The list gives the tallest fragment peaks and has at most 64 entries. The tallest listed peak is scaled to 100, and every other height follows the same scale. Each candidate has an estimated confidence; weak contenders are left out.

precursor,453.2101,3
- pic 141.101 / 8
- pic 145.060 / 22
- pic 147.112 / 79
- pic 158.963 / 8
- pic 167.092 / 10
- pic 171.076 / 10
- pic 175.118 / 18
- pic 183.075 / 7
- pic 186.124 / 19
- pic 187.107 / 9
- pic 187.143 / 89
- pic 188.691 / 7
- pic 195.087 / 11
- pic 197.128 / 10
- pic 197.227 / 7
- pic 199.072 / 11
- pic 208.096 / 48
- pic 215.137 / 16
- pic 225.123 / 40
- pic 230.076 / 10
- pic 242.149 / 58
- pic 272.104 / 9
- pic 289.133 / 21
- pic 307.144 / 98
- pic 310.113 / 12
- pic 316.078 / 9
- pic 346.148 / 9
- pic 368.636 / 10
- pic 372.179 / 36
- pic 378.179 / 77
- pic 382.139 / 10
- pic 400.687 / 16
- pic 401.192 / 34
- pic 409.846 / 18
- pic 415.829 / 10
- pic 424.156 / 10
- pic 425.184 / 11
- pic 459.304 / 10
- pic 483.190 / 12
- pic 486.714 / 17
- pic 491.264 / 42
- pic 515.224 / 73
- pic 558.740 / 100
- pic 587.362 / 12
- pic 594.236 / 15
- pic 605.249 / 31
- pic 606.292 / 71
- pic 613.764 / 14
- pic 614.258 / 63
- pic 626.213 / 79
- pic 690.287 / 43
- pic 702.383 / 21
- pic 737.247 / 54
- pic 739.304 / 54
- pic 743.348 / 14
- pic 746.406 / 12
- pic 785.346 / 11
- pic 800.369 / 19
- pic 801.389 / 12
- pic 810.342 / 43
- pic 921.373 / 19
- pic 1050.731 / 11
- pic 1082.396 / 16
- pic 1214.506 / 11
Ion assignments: 147.112 (y1 +K), 307.144 (y2 +C[Carbamidomethyl]), 378.179 (y3 +A), 491.264 (y4 +I), 606.292 (y5 +D), 743.348 (y6 +H), 372.179 (y6²⁺), 800.369 (y7 +G), 400.687 (y7²⁺), 486.714 (y9²⁺ +GD), 515.224 (y10²⁺ +G), 558.740 (y11²⁺ +S), 242.149 (b2 +LQ), 289.133 (y2-H2O), 613.764 (y12-H2O²⁺), 614.258 (y12-NH3²⁺), 225.123 (b2-NH3), 425.184 (b9-H2O²⁺), 145.060 (int(SG)), 167.092 (int(GH-CO)), 195.087 (int(GH)), 230.076 (int(GGD)), 310.113 (int(DGH))
Shortlist:
  LQSGGDGHDIAC[Carbamidomethyl]K: almost certain, 99%
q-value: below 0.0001
From protein: PhnA protein (B9G79_06050, A0A1Z3N6T4)
Residues: 89-101
Taxon: Bdellovibrio bacteriovorus
Measured neutral mass: 1356.608 Da
Order not shown by the fragments: L1-Q2, G5-D6

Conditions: Recorded for this sample: organism: Bdellovibrio bacteriovorus; material: cells; extract: whole cell extract; method: Q Exactive, HCD, 120 min gradient. Digestion of the proteins employed trypsin. Fragmentation mode: HCD.